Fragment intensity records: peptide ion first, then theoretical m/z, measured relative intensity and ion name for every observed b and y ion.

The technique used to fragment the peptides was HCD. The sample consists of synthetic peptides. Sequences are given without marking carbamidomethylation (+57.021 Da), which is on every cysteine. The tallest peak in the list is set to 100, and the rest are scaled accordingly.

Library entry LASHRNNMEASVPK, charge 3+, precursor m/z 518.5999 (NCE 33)
[244.166, 100] (y_2)
[685.336, 67] (y_12^2)
[720.854, 39] (y_13^2)
[606.283, 35] (b_11^2)
[527.248, 26] (b_9^2)
[562.767, 25] (b_10^2)
[147.113, 21] (y_1)
[641.820, 18] (y_11^2)
[185.128, 17] (b_2)
[655.817, 15] (b_12^2)
[397.207, 11] (b_7^2)
[630.346, 11] (y_6)
[573.290, 7] (y_10^2)
[462.727, 7] (b_8^2)
[501.303, 6] (y_5)
[761.386, 5] (y_7)
[251.155, 5] (y_5^2)

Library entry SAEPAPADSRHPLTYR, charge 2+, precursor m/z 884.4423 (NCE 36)
[515.283, 100] (y_8^2)
[740.886, 72] (y_13^2)
[649.367, 25] (y_5)
[786.426, 23] (y_6)
[175.119, 23] (y_1)
[159.076, 15] (b_2)
[656.841, 12] (y_11^2)
[288.119, 9] (b_3)
[982.459, 6] (b_10)
[1119.518, 4] (b_11)
[385.172, 4] (b_4)
[1029.559, 3] (y_8)
[439.230, 3] (y_3)
[805.408, 3] (y_14^2)
[338.182, 3] (y_2)

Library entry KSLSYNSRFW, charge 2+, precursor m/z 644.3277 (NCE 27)
[1159.553, 100] (y_9)
[959.437, 77] (y_7)
[1072.521, 57] (y_8)
[872.405, 36] (y_6)
[709.342, 35] (y_5)
[216.134, 29] (b_2)
[542.283, 26] (b_9^2)
[329.218, 20] (b_3)
[595.299, 18] (y_4)
[468.749, 15] (b_8^2)
[352.166, 11] (y_2)
[205.097, 11] (y_1)
[416.250, 10] (b_4)
[579.314, 9] (b_5)
[508.267, 5] (y_3)
[936.490, 4] (b_8)
[693.357, 3] (b_6)
[580.280, 2] (y_9^2)
[536.764, 2] (y_8^2)
[1083.558, 1] (b_9)
[780.389, 1] (b_7)
[436.706, 1] (y_6^2)
[480.222, 1] (y_7^2)

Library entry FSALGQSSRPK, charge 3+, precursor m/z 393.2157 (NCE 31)
[759.411, 100] (y_7)
[574.331, 66] (y_5)
[436.751, 41] (y_8^2)
[380.209, 30] (y_7^2)
[515.786, 25] (y_10^2)
[487.299, 20] (y_4)
[472.270, 19] (y_9^2)
[244.166, 17] (y_2)
[702.389, 17] (y_6)
[235.108, 14] (b_2)
[147.113, 12] (y_1)
[872.495, 12] (y_8)
[351.698, 7] (y_6^2)
[419.229, 5] (b_4)
[306.145, 5] (b_3)
[400.267, 3] (y_3)
[476.250, 3] (b_5)
[287.669, 3] (y_5^2)

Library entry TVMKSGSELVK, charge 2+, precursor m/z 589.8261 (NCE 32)
[201.123, 100] (b_2)
[719.393, 56] (y_7)
[489.768, 34] (y_9^2)
[147.113, 34] (y_1)
[847.488, 30] (y_8)
[632.361, 12] (y_6)
[424.248, 12] (y_8^2)
[246.181, 11] (y_2)
[820.387, 9] (b_8)
[933.471, 8] (b_9)
[539.302, 6] (y_10^2)
[359.265, 5] (y_3)
[332.164, 4] (b_3)
[547.291, 3] (b_5)
[575.340, 2] (y_5)
[1032.539, 2] (b_10)
[460.259, 2] (b_4)
[691.344, 1] (b_7)
[488.308, 1] (y_4)
[467.239, 1] (b_9^2)
[410.697, 1] (b_8^2)
[604.312, 1] (b_6)

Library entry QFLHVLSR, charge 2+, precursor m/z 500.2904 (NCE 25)
[724.446, 100] (y_6)
[611.362, 96] (y_5)
[474.303, 79] (y_4)
[306.185, 61] (y_5^2)
[375.235, 56] (y_3)
[362.727, 41] (y_6^2)
[276.134, 39] (b_2)
[436.261, 28] (y_7^2)
[389.218, 26] (b_3)
[262.151, 23] (y_2)
[175.119, 17] (y_1)
[526.277, 12] (b_4)
[625.346, 10] (b_5)
[871.515, 9] (y_7)
[738.430, 5] (b_6)

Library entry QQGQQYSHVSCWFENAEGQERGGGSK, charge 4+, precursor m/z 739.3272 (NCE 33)
[875.433, 100] (y_9)
[733.326, 57] (b_6)
[733.337, 57] (y_14^2)
[659.803, 54] (y_13^2)
[147.113, 46] (y_1)
[1004.476, 39] (y_10)
[949.908, 38] (y_17^2)
[314.146, 38] (b_3)
[999.442, 38] (y_18^2)
[595.281, 37] (y_12^2)
[1189.556, 36] (y_12)
[826.377, 27] (y_15^2)
[1075.513, 27] (y_11)
[538.260, 25] (y_11^2)
[690.353, 25] (y_7)
[1318.598, 22] (y_13)
[561.310, 22] (y_6)
[502.741, 19] (y_10^2)
[257.124, 18] (b_2)
[1068.945, 17] (b_18^2)
[438.220, 17] (y_9^2)
[1111.488, 16] (y_20^2)

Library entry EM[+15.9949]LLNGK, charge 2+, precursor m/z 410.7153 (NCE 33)
[318.177, 100] (y_3)
[544.345, 79] (y_5)
[431.261, 63] (y_4)
[204.134, 58] (y_2)
[147.113, 16] (y_1)
[277.085, 10] (b_2)
[390.169, 3] (b_3)
[691.381, 2] (y_6)
[346.194, 1] (y_6^2)
[272.676, 1] (y_5^2)
[216.134, 1] (y_4^2)